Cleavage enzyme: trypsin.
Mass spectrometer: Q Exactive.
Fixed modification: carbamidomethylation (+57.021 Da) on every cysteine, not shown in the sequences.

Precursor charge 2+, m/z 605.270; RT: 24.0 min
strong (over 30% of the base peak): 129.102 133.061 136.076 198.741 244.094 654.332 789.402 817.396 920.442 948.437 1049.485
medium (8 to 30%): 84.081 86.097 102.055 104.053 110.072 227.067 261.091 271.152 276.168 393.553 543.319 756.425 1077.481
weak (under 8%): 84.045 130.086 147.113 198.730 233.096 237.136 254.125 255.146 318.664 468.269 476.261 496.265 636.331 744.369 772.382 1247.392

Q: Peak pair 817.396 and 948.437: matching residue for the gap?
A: The spacing of 131.041 matches methionine (M), whose residue mass is 131.040.

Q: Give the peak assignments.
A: imm E-H2O 84.045; imm E 102.055; imm M 104.053; y1 133.061; imm Y 136.076; int. ME-CO 233.096; y2-H2O 244.094; b2-NH3 254.125; int. ME 261.091; b2 271.152; b6-H2O++ 318.664; a4 468.269; b4 496.265; b6 654.332; a7 789.402; b7 817.396; a8 920.442; b8 948.437; a9 1049.485; b9 1077.481

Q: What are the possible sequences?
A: RNPQTGYMEN, 0.99

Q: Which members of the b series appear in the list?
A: b2, b4, b6, b7, b8 and b9.

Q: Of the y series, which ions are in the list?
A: y1.

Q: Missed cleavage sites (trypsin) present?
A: missed=1; after R1.